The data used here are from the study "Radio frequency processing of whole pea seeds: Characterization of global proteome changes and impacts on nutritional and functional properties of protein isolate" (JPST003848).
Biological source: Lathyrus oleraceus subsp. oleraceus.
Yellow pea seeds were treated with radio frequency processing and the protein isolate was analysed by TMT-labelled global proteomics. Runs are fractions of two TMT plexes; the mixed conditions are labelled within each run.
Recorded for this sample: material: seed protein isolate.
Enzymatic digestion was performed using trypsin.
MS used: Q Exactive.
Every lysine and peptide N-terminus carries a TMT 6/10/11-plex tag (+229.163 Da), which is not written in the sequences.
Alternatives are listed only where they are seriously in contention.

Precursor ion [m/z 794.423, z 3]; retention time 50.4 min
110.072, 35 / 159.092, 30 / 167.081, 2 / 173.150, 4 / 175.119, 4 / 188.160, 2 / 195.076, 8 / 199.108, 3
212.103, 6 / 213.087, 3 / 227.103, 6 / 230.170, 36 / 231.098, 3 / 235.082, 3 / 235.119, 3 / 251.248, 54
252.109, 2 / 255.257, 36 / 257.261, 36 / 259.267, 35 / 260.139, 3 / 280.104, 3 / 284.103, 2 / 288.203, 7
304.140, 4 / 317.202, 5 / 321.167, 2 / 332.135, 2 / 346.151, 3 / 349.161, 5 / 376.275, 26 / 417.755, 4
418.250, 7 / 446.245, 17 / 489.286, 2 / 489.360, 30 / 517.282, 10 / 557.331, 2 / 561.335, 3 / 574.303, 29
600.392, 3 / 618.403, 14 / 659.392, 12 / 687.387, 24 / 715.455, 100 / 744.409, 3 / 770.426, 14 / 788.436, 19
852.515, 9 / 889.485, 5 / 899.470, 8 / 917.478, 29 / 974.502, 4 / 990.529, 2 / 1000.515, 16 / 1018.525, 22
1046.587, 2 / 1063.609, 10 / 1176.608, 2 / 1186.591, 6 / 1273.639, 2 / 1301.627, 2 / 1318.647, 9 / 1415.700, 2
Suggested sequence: SEAGLTETWNPNHPELK
Probability: 99%
Elemental formula: C100[13C]8H167N25[15N]2O33
Calculated mass: 2380.2429 Da
Intensity explained: 72%
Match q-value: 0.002
Identified fragments: immonium H (110.072), immonium W (159.092), PE-CO internal (199.108), NP internal (212.103), TE-H2O internal (213.087), PE internal (227.103), tag ion (230.170), TE internal (231.098), HP internal (235.119), NH internal (252.109), b1+ (317.202), PNH internal (349.161), y1+ (376.275), y5-H2O++ (417.755), a2+ (418.250), b2+ (446.245), a3+ (489.286), y2+ (489.360), b3+ (517.282), b4+ (574.303), y3-H2O+ (600.392), y3+ (618.403), a5+ (659.392), b5+ (687.387), y4+ (715.455), b6-H2O+ (770.426), b6+ (788.436), y5+ (852.515), a7+ (889.485), b7-H2O+ (899.470), b7+ (917.478), a8+ (990.529), b8-H2O+ (1000.515), b8+ (1018.525), y7-NH3+ (1046.587), y7+ (1063.609), b9-H2O+ (1186.591), b10-NH3+ (1301.627), b10+ (1318.647), b11+ (1415.700)